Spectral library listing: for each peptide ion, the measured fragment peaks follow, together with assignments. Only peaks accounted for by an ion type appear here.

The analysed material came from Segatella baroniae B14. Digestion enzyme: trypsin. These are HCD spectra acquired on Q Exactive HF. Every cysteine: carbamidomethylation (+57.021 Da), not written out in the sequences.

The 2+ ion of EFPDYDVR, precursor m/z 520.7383
72.082 38 imm(V)
84.045 16 imm(E-H2O)
102.056 13 a1
112.087 4 imm(R-NH3)
120.081 55 imm(F)
136.076 100 imm(Y)
158.093 5 y1-NH3
175.119 29 y1
185.092 12 int(PD-CO)
213.087 25 int(PD)
249.124 68 a2
257.161 4 y2-NH3
259.109 5 b2-H2O
274.188 98 y2
277.119 6 b2
376.149 3 int(PDY)
382.683 40 y6 2+
389.215 8 y3
394.128 3 int(DYD)
491.178 18 int(PDYD)
552.279 32 y4
667.306 39 y5
764.358 49 y6
Estimated confidence: 99%